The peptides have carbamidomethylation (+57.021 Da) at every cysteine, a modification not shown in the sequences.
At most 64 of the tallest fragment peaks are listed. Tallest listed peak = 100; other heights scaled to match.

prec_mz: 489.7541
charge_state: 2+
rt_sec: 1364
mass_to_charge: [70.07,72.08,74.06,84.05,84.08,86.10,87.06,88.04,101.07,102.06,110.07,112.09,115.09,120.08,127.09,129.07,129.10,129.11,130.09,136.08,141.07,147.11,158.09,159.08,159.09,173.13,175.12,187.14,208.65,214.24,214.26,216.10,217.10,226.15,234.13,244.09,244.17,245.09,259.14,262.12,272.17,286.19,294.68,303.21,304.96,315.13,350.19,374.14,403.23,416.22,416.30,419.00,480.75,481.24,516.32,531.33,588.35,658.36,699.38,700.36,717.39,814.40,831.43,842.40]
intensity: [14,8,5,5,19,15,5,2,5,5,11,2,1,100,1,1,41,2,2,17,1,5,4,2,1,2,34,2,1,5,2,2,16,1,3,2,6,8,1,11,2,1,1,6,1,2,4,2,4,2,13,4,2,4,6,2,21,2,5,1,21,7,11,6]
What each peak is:
y1+ 175.12
y2+ 303.21
y3+ 416.30
y4+ 531.33
y5+ 588.35
y6+ 717.39
y7+ 831.43
y7++ 416.22
b2+ 262.12
y1-NH3+ 158.09
y2-NH3+ 286.19
y6-H2O+ 699.38
y6-NH3+ 700.36
y6-H2O++ 350.19
y7-NH3+ 814.40
b2-NH3+ 245.09
b3-NH3+ 374.14
a2+ 234.13
precursor-NH3++ 481.24
internal-NE-CO 216.10
internal-NE 244.09
E-H2O immonium 84.05
K-NH3 immonium 84.08
L/I immonium 86.10
N immonium 87.06
D immonium 88.04
E immonium 102.06
R-NH3 immonium 112.09
F immonium 120.08
R immonium 129.11
Leading candidate: FNEGDIKR, near certain, 99%
Monoisotopic mass: 977.4930 Da
Mass error: +0.6 ppm
Backbone bonds with an ion: 7 of 7
Protein match: Programmed cell death protein 10 dimerisation domain-containing protein (DPMN_135116, A0A9D4G1A0)
Position in protein: 107-114
Protein's organism: Dreissena polymorpha
Neutral mass: 977.494 Da

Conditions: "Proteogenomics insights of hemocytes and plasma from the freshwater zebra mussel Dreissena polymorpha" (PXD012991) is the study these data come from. Derived from Dreissena polymorpha. Proteins were cut into peptides with trypsin. Which instrument? Q Exactive.